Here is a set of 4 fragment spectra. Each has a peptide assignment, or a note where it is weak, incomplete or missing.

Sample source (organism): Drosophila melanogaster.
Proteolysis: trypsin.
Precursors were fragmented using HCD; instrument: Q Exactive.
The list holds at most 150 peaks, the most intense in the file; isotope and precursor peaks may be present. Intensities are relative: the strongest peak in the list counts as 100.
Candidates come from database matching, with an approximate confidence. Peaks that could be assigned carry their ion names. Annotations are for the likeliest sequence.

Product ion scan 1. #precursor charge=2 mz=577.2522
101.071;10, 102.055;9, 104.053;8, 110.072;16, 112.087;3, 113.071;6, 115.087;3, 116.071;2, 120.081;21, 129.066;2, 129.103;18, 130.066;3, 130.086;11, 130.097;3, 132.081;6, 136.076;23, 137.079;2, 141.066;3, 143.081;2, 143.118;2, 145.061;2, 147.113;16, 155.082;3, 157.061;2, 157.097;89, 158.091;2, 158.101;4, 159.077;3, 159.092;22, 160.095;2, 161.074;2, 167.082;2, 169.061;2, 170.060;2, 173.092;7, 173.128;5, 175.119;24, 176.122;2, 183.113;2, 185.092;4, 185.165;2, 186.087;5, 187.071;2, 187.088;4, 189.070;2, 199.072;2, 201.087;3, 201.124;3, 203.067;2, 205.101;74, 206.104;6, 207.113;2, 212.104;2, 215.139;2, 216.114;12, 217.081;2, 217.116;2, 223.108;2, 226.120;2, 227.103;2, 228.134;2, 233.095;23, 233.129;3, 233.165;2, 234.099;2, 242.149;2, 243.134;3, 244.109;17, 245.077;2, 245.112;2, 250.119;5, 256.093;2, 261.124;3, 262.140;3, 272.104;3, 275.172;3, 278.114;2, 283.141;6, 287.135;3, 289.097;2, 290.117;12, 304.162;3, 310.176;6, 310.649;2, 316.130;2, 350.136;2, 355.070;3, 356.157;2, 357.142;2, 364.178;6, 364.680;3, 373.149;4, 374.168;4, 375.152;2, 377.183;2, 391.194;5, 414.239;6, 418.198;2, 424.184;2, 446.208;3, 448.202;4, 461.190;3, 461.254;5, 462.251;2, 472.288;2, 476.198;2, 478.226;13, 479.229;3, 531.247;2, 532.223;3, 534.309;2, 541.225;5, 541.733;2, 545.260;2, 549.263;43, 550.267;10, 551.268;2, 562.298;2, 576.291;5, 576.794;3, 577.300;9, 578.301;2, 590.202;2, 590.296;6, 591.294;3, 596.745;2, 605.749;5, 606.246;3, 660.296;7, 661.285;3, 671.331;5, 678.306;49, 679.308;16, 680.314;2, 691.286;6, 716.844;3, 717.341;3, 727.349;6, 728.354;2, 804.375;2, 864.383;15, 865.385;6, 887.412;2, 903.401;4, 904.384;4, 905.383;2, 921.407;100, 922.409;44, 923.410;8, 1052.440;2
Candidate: no peptide assigned
Measured neutral mass: 1152.490 Da

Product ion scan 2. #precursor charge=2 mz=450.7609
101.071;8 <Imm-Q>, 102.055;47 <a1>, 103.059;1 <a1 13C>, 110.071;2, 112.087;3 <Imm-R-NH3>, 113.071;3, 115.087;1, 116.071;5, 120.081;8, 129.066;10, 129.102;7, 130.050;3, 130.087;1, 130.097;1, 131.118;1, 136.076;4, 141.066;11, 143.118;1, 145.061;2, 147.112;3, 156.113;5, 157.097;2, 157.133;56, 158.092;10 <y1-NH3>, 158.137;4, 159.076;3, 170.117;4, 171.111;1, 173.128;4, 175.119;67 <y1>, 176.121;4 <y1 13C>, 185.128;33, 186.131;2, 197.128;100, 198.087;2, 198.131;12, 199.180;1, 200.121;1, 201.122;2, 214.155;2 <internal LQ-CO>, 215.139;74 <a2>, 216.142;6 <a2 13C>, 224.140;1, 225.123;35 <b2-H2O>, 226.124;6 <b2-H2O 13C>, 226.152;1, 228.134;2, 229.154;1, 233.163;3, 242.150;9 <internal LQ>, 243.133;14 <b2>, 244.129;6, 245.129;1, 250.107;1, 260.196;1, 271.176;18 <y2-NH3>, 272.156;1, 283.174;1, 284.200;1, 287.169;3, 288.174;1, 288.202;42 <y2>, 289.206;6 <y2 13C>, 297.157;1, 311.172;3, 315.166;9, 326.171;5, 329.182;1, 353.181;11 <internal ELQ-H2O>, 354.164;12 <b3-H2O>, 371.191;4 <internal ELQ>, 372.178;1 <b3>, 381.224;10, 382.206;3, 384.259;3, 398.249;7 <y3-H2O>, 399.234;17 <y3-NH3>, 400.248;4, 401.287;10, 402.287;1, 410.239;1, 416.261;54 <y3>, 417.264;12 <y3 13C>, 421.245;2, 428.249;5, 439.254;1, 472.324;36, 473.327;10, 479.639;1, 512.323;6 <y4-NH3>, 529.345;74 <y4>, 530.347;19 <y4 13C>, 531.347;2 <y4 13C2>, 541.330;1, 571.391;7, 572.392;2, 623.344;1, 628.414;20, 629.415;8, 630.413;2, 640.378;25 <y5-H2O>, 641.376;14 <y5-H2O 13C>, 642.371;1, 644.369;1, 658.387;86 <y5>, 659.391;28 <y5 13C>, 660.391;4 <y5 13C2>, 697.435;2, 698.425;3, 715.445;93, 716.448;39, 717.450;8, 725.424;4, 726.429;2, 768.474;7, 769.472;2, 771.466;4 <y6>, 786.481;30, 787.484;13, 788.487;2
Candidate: ELELQIR (good)
Share of listed intensity explained: 52% | Measured neutral mass: 899.507 Da

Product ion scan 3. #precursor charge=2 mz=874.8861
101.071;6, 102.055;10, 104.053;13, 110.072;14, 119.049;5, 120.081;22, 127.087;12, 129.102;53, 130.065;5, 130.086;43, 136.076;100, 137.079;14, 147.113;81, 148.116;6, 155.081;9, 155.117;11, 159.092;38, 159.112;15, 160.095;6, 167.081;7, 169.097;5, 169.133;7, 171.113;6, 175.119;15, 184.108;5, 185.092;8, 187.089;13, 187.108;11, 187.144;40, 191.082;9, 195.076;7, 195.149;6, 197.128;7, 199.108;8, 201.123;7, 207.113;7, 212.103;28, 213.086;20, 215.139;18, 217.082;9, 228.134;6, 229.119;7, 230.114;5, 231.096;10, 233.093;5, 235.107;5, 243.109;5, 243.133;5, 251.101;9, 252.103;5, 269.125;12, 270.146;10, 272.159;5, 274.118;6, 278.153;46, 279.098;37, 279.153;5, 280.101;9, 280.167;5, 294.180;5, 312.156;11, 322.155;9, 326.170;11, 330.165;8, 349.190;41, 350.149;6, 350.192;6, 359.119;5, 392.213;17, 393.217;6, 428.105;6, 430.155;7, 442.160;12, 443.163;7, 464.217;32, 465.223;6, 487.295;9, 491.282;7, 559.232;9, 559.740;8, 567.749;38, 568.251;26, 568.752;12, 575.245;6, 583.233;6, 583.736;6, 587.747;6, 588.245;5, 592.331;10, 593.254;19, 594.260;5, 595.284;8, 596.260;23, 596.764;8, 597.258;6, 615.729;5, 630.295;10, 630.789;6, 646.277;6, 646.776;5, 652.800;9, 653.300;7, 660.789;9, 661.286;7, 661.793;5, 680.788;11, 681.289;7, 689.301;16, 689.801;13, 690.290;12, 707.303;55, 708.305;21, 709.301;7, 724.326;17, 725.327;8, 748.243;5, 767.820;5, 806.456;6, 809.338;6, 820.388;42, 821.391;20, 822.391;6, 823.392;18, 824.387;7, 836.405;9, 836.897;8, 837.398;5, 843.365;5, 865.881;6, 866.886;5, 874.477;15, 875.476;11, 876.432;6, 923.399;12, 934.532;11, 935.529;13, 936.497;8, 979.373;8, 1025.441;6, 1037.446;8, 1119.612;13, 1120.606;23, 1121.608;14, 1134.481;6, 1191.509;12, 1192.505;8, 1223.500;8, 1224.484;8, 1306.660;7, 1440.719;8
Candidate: unassigned
Measured neutral mass: 1747.758 Da

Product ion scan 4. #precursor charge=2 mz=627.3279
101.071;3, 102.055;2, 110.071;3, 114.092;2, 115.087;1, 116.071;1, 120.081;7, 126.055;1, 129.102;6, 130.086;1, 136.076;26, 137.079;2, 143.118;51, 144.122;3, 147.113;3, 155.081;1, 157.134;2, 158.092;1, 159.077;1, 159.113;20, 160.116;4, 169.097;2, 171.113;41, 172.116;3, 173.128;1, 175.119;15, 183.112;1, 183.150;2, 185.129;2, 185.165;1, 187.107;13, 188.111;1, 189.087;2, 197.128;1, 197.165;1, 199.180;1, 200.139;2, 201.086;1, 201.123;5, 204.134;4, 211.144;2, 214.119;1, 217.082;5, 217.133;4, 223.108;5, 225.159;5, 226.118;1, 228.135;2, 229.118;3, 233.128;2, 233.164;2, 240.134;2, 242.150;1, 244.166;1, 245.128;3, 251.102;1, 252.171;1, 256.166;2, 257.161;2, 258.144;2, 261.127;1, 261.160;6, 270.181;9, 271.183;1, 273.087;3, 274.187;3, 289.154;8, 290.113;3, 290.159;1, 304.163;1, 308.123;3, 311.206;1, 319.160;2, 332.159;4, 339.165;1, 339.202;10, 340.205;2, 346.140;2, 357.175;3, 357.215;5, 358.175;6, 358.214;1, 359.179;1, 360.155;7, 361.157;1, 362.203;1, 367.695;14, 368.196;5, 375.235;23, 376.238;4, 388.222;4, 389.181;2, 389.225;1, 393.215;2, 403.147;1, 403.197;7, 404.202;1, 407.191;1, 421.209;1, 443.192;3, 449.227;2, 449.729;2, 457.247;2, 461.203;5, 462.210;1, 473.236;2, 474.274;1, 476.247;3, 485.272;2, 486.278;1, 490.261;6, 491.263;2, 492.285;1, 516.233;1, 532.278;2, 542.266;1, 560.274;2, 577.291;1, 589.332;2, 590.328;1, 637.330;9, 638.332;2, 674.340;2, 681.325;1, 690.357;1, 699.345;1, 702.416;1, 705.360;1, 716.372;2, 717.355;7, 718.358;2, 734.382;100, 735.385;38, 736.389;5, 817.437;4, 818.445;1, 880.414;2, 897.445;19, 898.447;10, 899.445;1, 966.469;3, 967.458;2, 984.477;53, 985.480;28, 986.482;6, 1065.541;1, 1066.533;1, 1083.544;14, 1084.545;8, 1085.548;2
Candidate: none found
Measured neutral mass: 1252.641 Da